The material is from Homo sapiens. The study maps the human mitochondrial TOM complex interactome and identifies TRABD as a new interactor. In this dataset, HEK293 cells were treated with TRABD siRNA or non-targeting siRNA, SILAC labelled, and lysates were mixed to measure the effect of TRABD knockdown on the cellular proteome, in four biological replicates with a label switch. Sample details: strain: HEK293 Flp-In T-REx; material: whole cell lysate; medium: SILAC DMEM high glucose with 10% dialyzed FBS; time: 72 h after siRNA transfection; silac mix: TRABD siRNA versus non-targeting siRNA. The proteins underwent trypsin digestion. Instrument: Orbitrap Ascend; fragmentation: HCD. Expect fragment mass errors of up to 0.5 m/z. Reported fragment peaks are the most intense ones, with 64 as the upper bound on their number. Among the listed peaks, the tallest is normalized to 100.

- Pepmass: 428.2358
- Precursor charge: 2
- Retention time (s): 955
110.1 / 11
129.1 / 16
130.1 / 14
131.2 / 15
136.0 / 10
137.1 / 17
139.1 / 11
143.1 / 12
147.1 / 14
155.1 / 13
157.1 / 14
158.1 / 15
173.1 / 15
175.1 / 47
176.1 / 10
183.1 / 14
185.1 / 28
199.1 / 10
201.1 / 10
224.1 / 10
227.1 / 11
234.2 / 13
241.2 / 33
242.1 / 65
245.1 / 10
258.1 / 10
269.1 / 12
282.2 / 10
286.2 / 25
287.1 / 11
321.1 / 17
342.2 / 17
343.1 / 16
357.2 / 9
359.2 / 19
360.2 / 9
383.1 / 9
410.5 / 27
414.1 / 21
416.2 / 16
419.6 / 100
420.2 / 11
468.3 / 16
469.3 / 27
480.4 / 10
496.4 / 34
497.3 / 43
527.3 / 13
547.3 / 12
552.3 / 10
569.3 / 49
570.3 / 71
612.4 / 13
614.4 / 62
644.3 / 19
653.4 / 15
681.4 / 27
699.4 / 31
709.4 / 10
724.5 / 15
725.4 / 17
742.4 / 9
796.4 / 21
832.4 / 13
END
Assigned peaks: 137.1 is y1-H2O+; 155.1 is y1+; 224.1 is b2-H2O+ or y2-H2O+; 242.1 is y2+ or b2+; 357.2 is y3+; 414.1 is y4+; 419.6 is prec-H2O++; 527.3 is y5+; 614.4 is y6+; 742.4 is y7+
Potential peptides: {"IQSLGDSK[Label:13C(6)15N(2)]": "confident"}
Modifications: a heavy SILAC label on K8
Calculated mass: 854.4589 Da
Error: -2.2 ppm
Share of listed intensity explained: 24%
Bonds covered: 6 of 7
Organism: Homo sapiens
Order taken from the database: D6-S7